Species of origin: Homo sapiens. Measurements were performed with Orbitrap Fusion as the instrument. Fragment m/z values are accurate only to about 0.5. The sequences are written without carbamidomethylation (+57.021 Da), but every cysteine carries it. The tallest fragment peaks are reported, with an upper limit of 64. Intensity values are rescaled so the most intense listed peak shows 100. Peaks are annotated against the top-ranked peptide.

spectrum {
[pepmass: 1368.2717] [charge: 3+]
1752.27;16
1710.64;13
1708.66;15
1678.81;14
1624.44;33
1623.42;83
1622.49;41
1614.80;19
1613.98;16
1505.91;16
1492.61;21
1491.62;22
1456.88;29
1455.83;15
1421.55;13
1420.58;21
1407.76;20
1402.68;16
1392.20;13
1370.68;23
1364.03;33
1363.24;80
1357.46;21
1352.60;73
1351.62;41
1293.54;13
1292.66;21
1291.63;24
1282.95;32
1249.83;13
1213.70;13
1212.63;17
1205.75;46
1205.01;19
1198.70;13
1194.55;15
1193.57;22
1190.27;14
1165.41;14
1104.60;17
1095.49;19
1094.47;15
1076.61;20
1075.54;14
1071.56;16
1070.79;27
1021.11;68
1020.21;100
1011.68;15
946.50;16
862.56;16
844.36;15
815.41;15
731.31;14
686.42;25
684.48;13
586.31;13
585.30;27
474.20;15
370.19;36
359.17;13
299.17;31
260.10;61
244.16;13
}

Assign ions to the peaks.
y3+ +GSK[Label:13C(6)15N(2)] (299.17) | y4+ +A (370.19) | y6+ +SQ (585.30) | y7+ +T (686.42) | y8+ +E (815.41) | y9+ +M (946.50) | y10+ +E (1075.54) | y12+ +SE (1291.63) | y13+ +E (1420.58) | y14+ +A (1491.62) | y19++ (1020.21) | y20++ +T (1070.79) | y22++ +QQ (1198.70) | y26++ (1455.83) | y29++ +PHV (1622.49) | b2+ +MQ (260.10) | b3+ +V (359.17) | b4+ +D (474.20) | b6+ +QE (731.31) | b9+ +EPH (1094.47) | b10+ +V (1193.57) | y13-H2O+ (1402.68) | y6+ isotope (586.31) | b10+ isotope (1194.55) | y12+ isotope (1292.66) | y13+ isotope (1421.55) | y14+ isotope (1492.61)

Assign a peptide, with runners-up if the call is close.
MQVDQEEPHVEEQQQQTPAENK[Label:13C(6)15N(2)]AESEEMETSQAGSK[Label:13C(6)15N(2)] (99%)

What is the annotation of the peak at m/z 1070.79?
The peak at m/z 1070.79 comes from y20++, that is, the last 20 residues (TPAENKAESEEMETSQAGSK), charge 2+.

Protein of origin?
Heat shock 70 kDa protein 4 (HSPA4, P34932), residues 522 to 557.

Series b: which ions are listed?
b2, b3, b4, b6, b9 and b10.

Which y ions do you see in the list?
y3, y4, y6, y7, y8, y9, y10, y12, y13, y14, y19, y20, y22, y26 and y29.